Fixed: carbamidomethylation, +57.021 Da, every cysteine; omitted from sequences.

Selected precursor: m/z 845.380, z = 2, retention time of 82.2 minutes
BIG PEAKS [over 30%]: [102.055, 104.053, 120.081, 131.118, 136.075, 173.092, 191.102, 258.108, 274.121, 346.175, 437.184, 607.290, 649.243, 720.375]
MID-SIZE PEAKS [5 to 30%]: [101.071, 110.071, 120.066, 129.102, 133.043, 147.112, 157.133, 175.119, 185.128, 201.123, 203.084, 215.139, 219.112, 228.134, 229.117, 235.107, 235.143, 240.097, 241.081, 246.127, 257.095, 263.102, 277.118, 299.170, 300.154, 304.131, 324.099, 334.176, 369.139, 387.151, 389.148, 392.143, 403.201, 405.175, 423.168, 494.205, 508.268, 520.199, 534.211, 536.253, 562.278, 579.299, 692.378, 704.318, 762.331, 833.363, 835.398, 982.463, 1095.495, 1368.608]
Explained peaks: 274.12 b(2)+ | 437.18 b(3)+ | 258.11 int EQ | 136.08 immonium Y | 120.08 immonium F | 104.05 immonium M | 607.29 b(5)+ | 191.10 y(2)+ | 720.38 b(6)+ | 102.06 y(1)-H2O+ | 173.09 y(2)-H2O+ | 120.07 y(1)+ | 536.25 b(4)+ | 101.07 immonium Q | 423.17 int CYV | 240.10 int EQ-H2O | 494.21 int CYVA | 835.40 b(7)+ | 203.08 int MA | 369.14 int EQE-H2O | 277.12 int FE | 392.14 int DFE | 246.13 a(2)+ | 520.20 int DFEQ | 304.13 y(3)-H2O+ | 201.12 int LD-CO | 387.15 int EQE | 235.11 int DF-CO | 229.12 int LD | 133.04 immonium C(cam) | 324.10 int CY | 1368.61 b(11)+ | 263.10 int DF | 692.38 a(6)+ | 389.15 int QEM | 405.18 int FEQ | 157.13 int AL-CO | 300.15 int ALD | 982.46 b(8)+ | 334.18 int YVA | 185.13 int AL
Candidates: {"LCYVALDFEQEMAT": "99%"}
Calculated monoisotopic mass: 1688.7426 Da
Bonds covered: 10 of 13
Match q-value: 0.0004
Precursor neutral mass: 1688.745 Da
Cleavage: one end was not made by the enzyme

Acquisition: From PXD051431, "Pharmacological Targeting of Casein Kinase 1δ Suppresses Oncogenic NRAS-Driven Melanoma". The material is from Homo sapiens. Experimental condition: material: cells; treatment: bait: FLAG-S-USP46; extract: tandem affinity purification (anti-FLAG then S-protein). Digested with trypsin. Instrument = Q Exactive; fragmentation = HCD.